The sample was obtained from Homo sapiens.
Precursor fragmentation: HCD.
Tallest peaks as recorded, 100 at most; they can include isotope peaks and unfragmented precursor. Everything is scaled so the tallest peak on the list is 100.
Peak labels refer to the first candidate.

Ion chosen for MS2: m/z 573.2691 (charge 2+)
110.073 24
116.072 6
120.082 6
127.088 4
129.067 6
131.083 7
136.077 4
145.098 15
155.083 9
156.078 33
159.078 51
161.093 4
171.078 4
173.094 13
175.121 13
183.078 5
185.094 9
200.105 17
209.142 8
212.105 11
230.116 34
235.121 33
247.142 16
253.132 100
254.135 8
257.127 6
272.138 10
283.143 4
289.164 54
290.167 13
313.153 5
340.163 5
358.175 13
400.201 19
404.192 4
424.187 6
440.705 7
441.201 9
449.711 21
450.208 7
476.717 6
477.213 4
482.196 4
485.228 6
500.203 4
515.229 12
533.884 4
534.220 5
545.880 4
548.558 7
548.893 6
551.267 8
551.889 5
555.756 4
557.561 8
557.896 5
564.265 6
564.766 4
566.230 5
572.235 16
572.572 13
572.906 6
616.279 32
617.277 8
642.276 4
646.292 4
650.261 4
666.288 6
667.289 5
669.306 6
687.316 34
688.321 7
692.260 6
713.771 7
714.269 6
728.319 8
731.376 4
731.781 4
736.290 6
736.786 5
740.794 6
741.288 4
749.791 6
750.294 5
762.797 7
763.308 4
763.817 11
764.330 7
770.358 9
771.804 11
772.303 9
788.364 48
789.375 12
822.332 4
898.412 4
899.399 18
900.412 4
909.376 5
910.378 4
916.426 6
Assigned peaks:
156.078,y1 +H
253.132,y2 +P
400.201,y3 +F
515.229,y4 +D
616.279,y5 +T
687.316,y6 +A
788.364,y7 +T
916.426,y8 +Q
159.078,b2 +TG
230.116,b3 +A
358.175,b4 +Q
235.121,y2-H2O
669.306,y6-H2O
770.358,y7-H2O
898.412,y8-H2O
899.399,y8-NH3
449.711,y8-H2O(2+)
485.228,y9-H2O(2+)
212.105,b3-H2O
340.163,b4-H2O
131.083,a2
564.265,precursor-H2O(2+)
129.067,int GA
145.098,int TA-CO
155.083,int TA-H2O
173.094,int TA
200.105,int AQ
257.127,int GAQ
110.073,imm(H)
120.082,imm(F)
254.135,y2 isotope
450.208,y8-H2O(2+) isotope
564.766,precursor-H2O(2+) isotope
617.277,y5 isotope
688.321,y6 isotope
Proposed sequence: TGAQTATDFPH (very strong)
Modifications: none | Formula: C49H72N14O18 | Mass error: +7.6 ppm | Explained intensity: 58% | Cleavages seen: 9 of 10 | Measured neutral mass: 1144.524 Da | Residues whose order the peaks leave open: T1-G2